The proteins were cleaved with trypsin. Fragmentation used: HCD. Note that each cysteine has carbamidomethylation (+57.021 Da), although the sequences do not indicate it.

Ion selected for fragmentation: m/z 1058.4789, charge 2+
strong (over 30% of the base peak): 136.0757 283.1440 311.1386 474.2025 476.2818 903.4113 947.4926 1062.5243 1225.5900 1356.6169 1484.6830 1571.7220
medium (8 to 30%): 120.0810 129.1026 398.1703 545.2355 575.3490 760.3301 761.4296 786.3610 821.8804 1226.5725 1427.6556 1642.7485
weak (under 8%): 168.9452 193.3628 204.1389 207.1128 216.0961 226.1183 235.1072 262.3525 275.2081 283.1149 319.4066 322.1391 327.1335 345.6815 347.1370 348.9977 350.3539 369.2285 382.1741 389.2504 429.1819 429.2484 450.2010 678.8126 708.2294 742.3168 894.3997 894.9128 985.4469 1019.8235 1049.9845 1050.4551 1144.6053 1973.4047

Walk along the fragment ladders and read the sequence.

Precursor: m/z 1058.4789; charge: 2+; neutral mass: 2114.943 Da.

With water plus a proton (19.018) as the starting point, the y ladder from the C-terminus reads:
y2 275.2081: +256.1903 = maybe K + K
y3 389.2504: +114.0423 = N
y4 476.2818: +87.0314 = S
y5 575.3490: +99.0672 = V
y6 761.4296: +186.0806 = W
y 947.4926: +186.0630 = tentatively W, or A + D, or E + G, order unknown
y 1062.5243: +115.0317 = D
y 1225.5900: +163.0657 = Y
y 1356.6169: +131.0269 = M
y 1427.6556: +71.0387 = A
y 1484.6830: +57.0274 = G
y 1571.7220: +87.0390 = S
y 1642.7485: +71.0265 = A
Difference between MH+ and the last y ion: 473.20 = residues not identified by this step

b ladder (N-terminus first), start = proton (1.007):
b2 311.1386: +310.1313 = tentatively F + Y, order unknown
b3 474.2025: +163.0639 = Y
b4 545.2355: +71.0330 = A
b 760.3301: +215.0946 = tentatively N + T, or Q + S, order unknown

These steps get as far as [310.1313 Da]YASGAMYD[186.0630 Da]WVSN[256.1903 Da], leaving the gaps open.

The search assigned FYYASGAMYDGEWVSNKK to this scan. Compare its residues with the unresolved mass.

310.1313 Da is FY, whose residues add up to 310.132.
186.0630 Da is GE, whose residues add up to 186.064.
256.1903 Da is KK, whose residues add up to 256.190.
The whole peptide comes to 2114.941 Da, against 2114.943 measured.

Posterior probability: 0.99
Labelled peaks:
120.08: imm F
129.10: y1-H2O
136.08: imm Y
207.11: int YA-CO
216.10: int ASG
235.11: int YA
275.21: y2
283.14: a2
311.14: b2
322.14: int YAS
327.13: int YY
347.14: int SGAM
389.25: y3
398.17: int YYA
429.25: int VSNK
474.20: b3
476.28: y4
545.24: b4
575.35: y5
678.81: y11 2+
742.32: b7-H2O
760.33: b7
761.43: y6
786.36: y14 2+
821.88: y15 2+
894.40: y16-H2O 2+
903.41: y16 2+
947.49: y8
1062.52: y9
1225.59: y10
1356.62: y11
1427.66: y12
1484.68: y13
1571.72: y14
1642.75: y15